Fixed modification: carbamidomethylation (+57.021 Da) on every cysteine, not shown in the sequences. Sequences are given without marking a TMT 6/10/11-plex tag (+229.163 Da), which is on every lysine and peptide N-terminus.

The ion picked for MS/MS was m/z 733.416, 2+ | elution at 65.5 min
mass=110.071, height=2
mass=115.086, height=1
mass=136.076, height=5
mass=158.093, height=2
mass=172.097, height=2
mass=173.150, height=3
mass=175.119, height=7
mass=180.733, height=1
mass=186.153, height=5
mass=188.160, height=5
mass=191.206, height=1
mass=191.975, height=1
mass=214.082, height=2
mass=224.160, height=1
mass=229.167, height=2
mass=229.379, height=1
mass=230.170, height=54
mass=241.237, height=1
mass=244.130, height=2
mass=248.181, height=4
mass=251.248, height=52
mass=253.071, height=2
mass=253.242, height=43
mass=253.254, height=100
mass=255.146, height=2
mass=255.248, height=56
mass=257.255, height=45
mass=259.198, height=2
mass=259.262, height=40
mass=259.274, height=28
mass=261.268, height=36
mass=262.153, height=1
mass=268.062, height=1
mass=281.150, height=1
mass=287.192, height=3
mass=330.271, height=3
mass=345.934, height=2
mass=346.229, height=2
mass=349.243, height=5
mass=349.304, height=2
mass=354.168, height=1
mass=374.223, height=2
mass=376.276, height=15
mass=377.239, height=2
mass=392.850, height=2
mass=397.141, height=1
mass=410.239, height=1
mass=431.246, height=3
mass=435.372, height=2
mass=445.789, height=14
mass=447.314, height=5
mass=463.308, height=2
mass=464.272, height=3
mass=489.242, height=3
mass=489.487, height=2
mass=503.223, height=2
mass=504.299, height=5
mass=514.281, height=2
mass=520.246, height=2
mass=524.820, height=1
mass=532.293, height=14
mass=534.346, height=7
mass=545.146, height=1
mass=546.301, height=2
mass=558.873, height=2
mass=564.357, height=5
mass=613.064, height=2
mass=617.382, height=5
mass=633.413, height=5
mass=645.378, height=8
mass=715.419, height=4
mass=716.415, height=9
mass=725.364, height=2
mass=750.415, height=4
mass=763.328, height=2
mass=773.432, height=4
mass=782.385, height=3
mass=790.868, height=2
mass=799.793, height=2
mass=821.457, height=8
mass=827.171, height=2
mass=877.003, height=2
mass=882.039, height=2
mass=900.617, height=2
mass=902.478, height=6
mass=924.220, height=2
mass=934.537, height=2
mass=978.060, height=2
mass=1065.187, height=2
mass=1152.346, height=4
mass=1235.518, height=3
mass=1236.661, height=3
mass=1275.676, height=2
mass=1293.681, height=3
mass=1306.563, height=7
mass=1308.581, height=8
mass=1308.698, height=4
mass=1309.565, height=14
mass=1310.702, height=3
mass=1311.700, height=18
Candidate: GSGTIAGETSK - probable
Chemical formula: C56[13C]8H110N14[15N]2O22; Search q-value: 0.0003; Protein match: acetyl-CoA carboxylase (MGAL_10B023808, A0A8B6GI21); Location: 1757-1767; Organism: Mytilus galloprovincialis; Measured neutral mass: 1464.817 Da
What each peak is: 230.170 tag ion; 259.198 a1; 287.192 b1; 346.229 a2; 374.223 b2; 376.276 y1; 431.246 b3; 463.308 y2; 504.299 a4; 514.281 b4-18; 532.293 b4; 564.357 y3; 617.382 a5; 645.378 b5; 716.415 b6; 750.415 y5; 773.432 b7; 821.457 y6; 902.478 b8; 934.537 y7

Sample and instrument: Derived from Mytilus galloprovincialis. The sample: material: oocytes; multiplexed conditions: seawater control, DMSO 1.5 M, ethylene glycol 1.5 M, each cryoprotectant with flash freezing or monitored slow freezing; fraction: 4. Digestion enzyme: trypsin. MS/MS acquired on LTQ Orbitrap Elite.